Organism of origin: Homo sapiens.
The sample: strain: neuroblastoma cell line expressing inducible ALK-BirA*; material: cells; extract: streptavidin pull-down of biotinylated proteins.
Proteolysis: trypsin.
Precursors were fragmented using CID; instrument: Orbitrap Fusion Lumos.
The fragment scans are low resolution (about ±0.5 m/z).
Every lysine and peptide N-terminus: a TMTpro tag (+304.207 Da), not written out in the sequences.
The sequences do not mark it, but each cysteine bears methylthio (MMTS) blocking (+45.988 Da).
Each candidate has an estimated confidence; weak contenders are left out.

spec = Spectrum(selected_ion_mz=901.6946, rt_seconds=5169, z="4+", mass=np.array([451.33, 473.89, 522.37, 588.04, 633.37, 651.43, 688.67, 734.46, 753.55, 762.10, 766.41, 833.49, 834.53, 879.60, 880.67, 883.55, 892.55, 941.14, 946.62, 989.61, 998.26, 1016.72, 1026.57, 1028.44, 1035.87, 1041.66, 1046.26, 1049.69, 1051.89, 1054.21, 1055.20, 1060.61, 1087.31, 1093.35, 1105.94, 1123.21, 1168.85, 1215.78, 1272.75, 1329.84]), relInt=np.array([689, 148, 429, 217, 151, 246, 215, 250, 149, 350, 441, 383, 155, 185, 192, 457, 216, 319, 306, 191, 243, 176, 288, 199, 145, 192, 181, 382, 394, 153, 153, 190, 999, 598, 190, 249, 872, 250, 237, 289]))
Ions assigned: 451.33 is y1 +K, 522.37 is y2 +A, 651.43 is y3 +E, 766.41 is y4 +D, 879.60 is y5 +L, 1041.66 is y15²⁺, 1123.21 is y16²⁺ +Y, 1215.78 is y18²⁺ +GQ, 1272.75 is y19²⁺ +N, 1329.84 is y20²⁺ +N, 734.46 is b4, 833.49 is b5 +V, 946.62 is b6 +L, 473.89 is b6²⁺, 1060.61 is b7 +N, 588.04 is b8²⁺ +N, 762.10 is b11²⁺ +GQY, 998.26 is b15²⁺, 633.37 is y3-H2O, 1168.85 is b18-H2O²⁺, 834.53 is b5 13C
Suggested sequence: TAAWVLNNGQYEEDVEETEQNLDEAK
Confidence in the match: fairly confident, 90%
Modified residues: only the fixed ones
Formula: C143[13C]14H241N35[15N]4O57
Calculated mass: 3602.7510 Da
Error: -0.5 ppm
Intensity explained: 54%
Protein: Ras GTPase-activating protein nGAP (RASAL2, Q9UJF2)
Precursor neutral mass: 3602.749 Da